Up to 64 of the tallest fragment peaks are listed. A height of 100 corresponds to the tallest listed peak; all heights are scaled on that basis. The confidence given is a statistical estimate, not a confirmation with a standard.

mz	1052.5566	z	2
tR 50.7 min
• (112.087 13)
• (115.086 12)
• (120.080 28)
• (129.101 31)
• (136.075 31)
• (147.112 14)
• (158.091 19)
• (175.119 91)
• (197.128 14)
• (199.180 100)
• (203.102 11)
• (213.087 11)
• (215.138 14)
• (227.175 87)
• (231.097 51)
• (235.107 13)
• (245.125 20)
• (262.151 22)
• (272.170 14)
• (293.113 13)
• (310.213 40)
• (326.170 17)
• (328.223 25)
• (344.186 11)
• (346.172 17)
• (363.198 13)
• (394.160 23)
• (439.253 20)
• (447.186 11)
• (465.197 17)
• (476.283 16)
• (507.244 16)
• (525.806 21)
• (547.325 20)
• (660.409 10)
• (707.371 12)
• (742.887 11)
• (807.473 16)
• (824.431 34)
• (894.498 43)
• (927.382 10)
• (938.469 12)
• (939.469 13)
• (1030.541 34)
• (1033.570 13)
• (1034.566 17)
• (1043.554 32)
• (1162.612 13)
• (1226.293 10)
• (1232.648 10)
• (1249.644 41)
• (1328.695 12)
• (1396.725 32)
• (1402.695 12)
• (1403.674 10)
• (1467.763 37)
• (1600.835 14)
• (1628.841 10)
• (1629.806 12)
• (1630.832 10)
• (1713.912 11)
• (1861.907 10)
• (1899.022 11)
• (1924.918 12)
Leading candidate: LLTEYAFSERSFLALTSR 99%
Calculated monoisotopic mass: 2103.1001 Da; Precursor mass error: -0.7 ppm; Intensity explained: 80%; Observed mass: 2103.099 Da; Stretches of unproven order: F7-E9
Peak assignments: 112.087 = R-NH3 immonium, 120.080 = F immonium, 136.075 = Y immonium, 158.091 = y1-NH3, 175.119 = y1, 197.128 = int(LT-H2O), 199.180 = a2, 203.102 = int(TE-CO), 213.087 = int(TE-H2O), 215.138 = int(LT), 227.175 = b2, 231.097 = int(TE), 235.107 = int(YA), 245.125 = y2-NH3, 262.151 = y2, 293.113 = int(EY), 310.213 = b3-H2O, 328.223 = b3, 346.172 = y3-NH3, 363.198 = y3, 394.160 = int(TEY), 439.253 = b4-H2O, 465.197 = int(TEYA), 476.283 = y4, 507.244 = int(LTEY), 525.806 = y9²⁺, 547.325 = y5, 660.409 = y6, 707.371 = y12²⁺, 742.887 = y13²⁺, 807.473 = y7, 824.431 = y14²⁺, 894.498 = y8, 939.469 = y16²⁺, 1033.570 = y9-NH3, 1034.566 = y9-NH3+i, 1043.554 = precursor-H2O²⁺, 1162.612 = y10-NH3, 1249.644 = y11-NH3, 1396.725 = y12-NH3, 1467.763 = y13-NH3, 1600.835 = a14, 1628.841 = b14, 1630.832 = y14-NH3

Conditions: For these spectra the fragmentation method was HCD. The peptides are synthetic standards.